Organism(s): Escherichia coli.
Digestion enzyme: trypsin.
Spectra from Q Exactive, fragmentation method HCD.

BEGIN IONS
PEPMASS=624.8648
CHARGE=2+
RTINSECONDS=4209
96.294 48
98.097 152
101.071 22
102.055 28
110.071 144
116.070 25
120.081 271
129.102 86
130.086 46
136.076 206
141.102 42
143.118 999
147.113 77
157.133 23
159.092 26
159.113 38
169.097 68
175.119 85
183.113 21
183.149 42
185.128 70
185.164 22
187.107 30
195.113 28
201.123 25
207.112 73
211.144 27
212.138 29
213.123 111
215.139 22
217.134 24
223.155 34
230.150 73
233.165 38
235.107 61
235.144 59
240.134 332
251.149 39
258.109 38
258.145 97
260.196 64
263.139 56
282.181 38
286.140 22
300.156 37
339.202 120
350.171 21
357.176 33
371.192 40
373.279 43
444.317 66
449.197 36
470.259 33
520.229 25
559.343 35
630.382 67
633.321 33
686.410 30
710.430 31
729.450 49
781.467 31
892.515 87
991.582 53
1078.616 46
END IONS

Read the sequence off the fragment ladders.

Precursor record: m/z 624.8648 | charge 2+ | neutral mass 1247.715 Da.

y series, read from the C-terminus, starting from water plus a proton (19.018):
y1 147.113: +128.095 = K
y2 260.196: +113.083 = L/I
y3 373.279: +113.083 = L/I
y4 444.317: +71.038 = A
y5 559.343: +115.026 = D
y6 630.382: +71.039 = A
y7 729.450: +99.068 = V
y8 892.515: +163.065 = Y
y9 991.582: +99.067 = V
y10 1078.616: +87.034 = S
End of the y ladder to MH+: 170.11 = L/I with the terminal +57.02

Match = (cam)-ISVYVADALLK, mass (calc.) = 1247.713 Da. Note that the steps do not separate L from I.

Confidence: probable
Matched peaks:
- 143.118: a1
- 240.134: b2-H2O
- 136.076: immonium Y
- 339.202: b3-H2O
- 258.145: b2
- 892.515: y8
- 129.102: y1-H2O
- 147.113: y1
- 230.150: a2
- 185.128: internal AL
- 169.097: internal SV-H2O
- 630.382: y6
- 444.317: y4
- 260.196: y2
- 235.144: internal VY-CO
- 263.139: internal VY
- 991.582: y9
- 729.450: y7
- 130.086: y1-NH3
- 1078.616: y10
- 373.279: y3
- 371.192: internal ADAL
- 159.113: internal SV-CO
- 258.109: internal ADA
- 300.156: internal DAL
- 559.343: y5
- 357.176: internal VADA
- 187.107: internal SV
- 157.133: internal AL-CO
- 286.140: internal VAD
- 350.171: internal SVY